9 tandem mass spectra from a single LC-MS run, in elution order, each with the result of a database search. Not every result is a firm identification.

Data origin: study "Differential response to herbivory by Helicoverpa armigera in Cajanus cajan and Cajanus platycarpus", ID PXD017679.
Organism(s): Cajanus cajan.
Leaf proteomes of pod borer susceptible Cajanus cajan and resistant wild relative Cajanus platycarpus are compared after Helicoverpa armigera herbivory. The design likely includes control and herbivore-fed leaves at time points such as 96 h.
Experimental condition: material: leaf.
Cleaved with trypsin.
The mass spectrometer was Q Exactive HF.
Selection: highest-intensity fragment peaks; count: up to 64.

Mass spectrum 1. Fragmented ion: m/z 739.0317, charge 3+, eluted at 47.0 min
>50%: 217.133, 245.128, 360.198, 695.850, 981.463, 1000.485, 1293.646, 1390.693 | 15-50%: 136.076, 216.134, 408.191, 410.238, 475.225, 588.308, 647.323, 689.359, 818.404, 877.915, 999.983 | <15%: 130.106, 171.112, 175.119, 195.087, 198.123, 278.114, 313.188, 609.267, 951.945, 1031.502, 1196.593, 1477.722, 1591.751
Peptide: SKPFYNSPPSKYETIDQGR isolated at M+1
Match probability: 99%
Matched peaks:
136.076: imm Y
175.119: y1
198.123: b2-H2O
216.134: b2
217.133: int. PF-CO
245.128: int. PF
278.114: int. YN
313.188: b3
360.198: y3
408.191: int. PFY
410.238: int. PPSK
475.225: y4
588.308: y5
609.267: int. PFYNS
647.323: y11^2
689.359: y6
695.850: y12^2
818.404: y7
877.915: y15^2
981.463: y8
999.983: y17^2
1000.485: b9-H2O
1196.593: y10
1293.646: y11
1390.693: y12
1477.722: y13
1591.751: y14

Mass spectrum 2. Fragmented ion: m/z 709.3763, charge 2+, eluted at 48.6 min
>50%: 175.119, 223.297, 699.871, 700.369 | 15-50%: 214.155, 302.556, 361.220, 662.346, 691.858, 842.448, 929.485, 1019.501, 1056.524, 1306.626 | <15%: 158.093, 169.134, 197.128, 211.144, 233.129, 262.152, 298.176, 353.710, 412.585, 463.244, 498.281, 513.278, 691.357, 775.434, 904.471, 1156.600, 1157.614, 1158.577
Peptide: QIRDEITAEVSR isolated at M+1
Match probability: 99%
Matched peaks:
158.093: y1-NH3
175.119: y1
214.155: a2
262.152: y2
361.220: y3
513.278: b4
662.346: y6
699.871: prec-H2O^2
700.369: prec-NH3^2
775.434: y7
904.471: y8
1019.501: y9
1056.524: b9
1158.577: y10-NH3

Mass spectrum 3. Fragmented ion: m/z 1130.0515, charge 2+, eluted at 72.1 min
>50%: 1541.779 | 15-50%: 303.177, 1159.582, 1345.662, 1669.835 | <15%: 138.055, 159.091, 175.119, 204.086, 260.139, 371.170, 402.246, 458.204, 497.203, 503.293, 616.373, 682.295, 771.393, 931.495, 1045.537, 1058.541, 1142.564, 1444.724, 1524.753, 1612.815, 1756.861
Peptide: WTTNSGAPVWNNNNSLTVGAR
Match probability: 99%
Matched peaks:
159.091: imm W
175.119: y1
260.139: a2
303.177: y3
371.170: b3-H2O
402.246: y4
503.293: y5
616.373: y6
771.393: y14^2
931.495: y9
1045.537: y10
1159.582: y11
1345.662: y12
1444.724: y13
1524.753: y14-NH3
1541.779: y14
1612.815: y15
1669.835: y16
1756.861: y17

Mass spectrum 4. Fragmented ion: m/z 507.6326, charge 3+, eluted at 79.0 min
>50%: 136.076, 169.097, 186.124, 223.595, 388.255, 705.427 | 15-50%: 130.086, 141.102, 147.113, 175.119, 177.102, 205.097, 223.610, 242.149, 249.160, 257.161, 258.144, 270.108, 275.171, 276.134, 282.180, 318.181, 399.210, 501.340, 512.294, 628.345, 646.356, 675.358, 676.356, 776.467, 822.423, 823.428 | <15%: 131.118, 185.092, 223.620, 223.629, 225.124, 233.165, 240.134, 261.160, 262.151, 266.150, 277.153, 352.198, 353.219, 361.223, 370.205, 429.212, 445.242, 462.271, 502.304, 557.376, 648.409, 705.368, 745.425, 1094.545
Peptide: YLK(cam)PSVAGFLLQK
Match probability: 75%
Matched peaks:
130.086: y1-NH3
136.076: imm Y
147.113: y1
177.102: int. GF-CO
185.092: int. PS
205.097: int. GF
233.165: int. FL-CO
242.149: int. LQ
249.160: a2
257.161: y2-H2O
258.144: y2-NH3
261.160: int. FL
275.171: y2
276.134: int. AGF
277.153: b2
318.181: int. GFL
353.219: y6^2
388.255: y3
445.242: b3-NH3
462.271: b3
501.340: y4
502.304: int. FLLQ
628.345: b5-H2O
646.356: b5
648.409: y5
705.427: y6
745.425: b6
776.467: y7

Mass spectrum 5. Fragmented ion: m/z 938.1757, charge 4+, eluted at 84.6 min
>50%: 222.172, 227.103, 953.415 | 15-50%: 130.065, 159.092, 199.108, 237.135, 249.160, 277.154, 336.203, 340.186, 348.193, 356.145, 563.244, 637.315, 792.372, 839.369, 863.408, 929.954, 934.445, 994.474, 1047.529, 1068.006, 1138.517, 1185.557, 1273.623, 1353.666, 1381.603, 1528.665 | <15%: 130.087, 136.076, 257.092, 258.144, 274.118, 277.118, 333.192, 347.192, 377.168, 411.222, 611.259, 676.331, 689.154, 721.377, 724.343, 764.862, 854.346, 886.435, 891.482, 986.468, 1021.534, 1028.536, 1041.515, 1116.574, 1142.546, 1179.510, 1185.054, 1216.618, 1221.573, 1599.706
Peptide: VHVC(cam)DIDNPEEASFFESFEAAHTSHGLSSSIAEK isolated at M+2
Match probability: 99%
Matched peaks:
130.087: y1-NH3
237.135: b2
258.144: y2-H2O
336.203: b3
347.192: y3
356.145: int. PEE
611.259: b5
721.377: y7
724.343: b6
839.369: b7
886.435: y17^2
891.482: y9
929.954: y18^2
953.415: b8
994.474: y19^2
1028.536: y10
1068.006: y20^2
1179.510: b10
1185.054: y22^2
1185.557: y22^2+i
1216.618: y12
1353.666: y13

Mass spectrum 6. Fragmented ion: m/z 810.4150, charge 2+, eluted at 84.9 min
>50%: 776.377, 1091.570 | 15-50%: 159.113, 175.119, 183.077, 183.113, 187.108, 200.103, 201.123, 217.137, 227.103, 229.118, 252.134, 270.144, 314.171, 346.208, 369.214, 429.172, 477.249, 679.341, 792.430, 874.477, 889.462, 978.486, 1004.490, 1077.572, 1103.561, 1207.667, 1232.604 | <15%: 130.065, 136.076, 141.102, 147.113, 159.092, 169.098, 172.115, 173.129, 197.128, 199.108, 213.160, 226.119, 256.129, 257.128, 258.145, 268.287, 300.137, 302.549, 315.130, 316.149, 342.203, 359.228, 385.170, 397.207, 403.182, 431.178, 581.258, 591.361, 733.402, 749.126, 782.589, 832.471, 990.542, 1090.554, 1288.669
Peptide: LSSVEVDLPAMMAQK isolated at M+1
Match probability: 99%
Matched peaks:
147.113: y1
173.129: a2
183.113: b2-H2O
201.123: b2
258.145: y2-NH3
270.144: b3-H2O
300.137: int. PAM
316.149: int. SVE
346.208: y3
369.214: b4-H2O
397.207: int. DLPA
403.182: int. SSVE
431.178: int. PAMM
477.249: y4
776.377: y7
889.462: y8
1004.490: y9
1103.561: y10
1232.604: y11

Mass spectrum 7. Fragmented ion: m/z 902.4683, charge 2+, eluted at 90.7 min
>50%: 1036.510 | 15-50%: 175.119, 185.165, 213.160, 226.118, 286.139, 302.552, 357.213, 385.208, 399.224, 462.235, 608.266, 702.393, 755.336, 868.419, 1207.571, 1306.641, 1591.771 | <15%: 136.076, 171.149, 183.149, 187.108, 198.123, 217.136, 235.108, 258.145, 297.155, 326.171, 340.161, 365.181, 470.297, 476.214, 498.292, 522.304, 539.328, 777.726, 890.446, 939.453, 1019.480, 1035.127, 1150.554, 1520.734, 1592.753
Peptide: IVADVVGNPALFNEW(diox)K
Match probability: 90%
Matched peaks:
185.165: a2
213.160: b2
286.139: int. VAD
340.161: int. GNPA
365.181: y2
385.208: int. VADV
399.224: b4
470.297: a5
476.214: y3-H2O
498.292: b5
608.266: y4
755.336: y5
868.419: y6
939.453: y7
1019.480: y8-NH3
1036.510: y8
1150.554: y9
1207.571: y10
1306.641: y11
1520.734: y13
1591.771: y14

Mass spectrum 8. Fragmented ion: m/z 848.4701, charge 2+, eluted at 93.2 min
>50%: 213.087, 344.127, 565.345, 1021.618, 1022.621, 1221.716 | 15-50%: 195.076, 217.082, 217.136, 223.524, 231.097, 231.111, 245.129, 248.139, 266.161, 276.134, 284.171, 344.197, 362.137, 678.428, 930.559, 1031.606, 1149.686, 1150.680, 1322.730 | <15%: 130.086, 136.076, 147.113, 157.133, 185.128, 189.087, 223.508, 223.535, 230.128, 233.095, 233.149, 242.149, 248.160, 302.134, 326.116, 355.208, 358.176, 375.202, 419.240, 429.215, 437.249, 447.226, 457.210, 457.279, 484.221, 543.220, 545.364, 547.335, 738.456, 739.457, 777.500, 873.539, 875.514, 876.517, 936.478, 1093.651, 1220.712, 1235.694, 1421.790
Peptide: ETMIAGAPFVLPLAHK isolated at M+1
Match probability: 99%
Matched peaks:
130.086: y1-NH3
147.113: y1
213.087: b2-H2O
231.097: b2
242.149: int. IAG
266.161: y2-H2O
284.171: y2
344.127: b3-H2O
344.197: int. PFV
355.208: y3
362.137: b3
419.240: int. PLAH
457.210: b4-H2O
457.279: int. PFVL
565.345: y5
678.428: y6
777.500: y7
1021.618: y9
1022.621: y9+i
1149.686: y11
1150.680: y11+i
1220.712: y12
1221.716: y12+i

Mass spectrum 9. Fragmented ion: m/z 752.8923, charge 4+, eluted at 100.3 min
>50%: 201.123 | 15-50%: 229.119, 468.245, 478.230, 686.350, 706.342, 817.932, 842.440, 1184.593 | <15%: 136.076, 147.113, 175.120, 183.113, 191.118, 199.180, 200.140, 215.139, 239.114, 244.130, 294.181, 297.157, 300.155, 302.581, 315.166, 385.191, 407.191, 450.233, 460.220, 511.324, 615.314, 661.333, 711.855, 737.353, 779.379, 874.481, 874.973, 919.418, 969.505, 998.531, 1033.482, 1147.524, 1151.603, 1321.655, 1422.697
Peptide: DLADKYPTENLLLVTHGEGVGVAFSSFK isolated at M+1
Match probability: 99%
Matched peaks:
136.076: imm Y
147.113: y1
201.123: a2
229.119: b2
239.114: int. TH
244.130: int. DK
294.181: y2
300.155: b3
315.166: int. ADK
407.191: int. DKY
450.233: y4-H2O
468.245: y4
478.230: int. ADKY
615.314: y5
661.333: y13^2
686.350: y6
706.342: b6
711.855: y14^2
817.932: y16^2
842.440: y8
874.481: y17^2
998.531: y10
1033.482: b9
1147.524: b10
1151.603: y22^2
1184.593: y12
1321.655: y13
1422.697: y14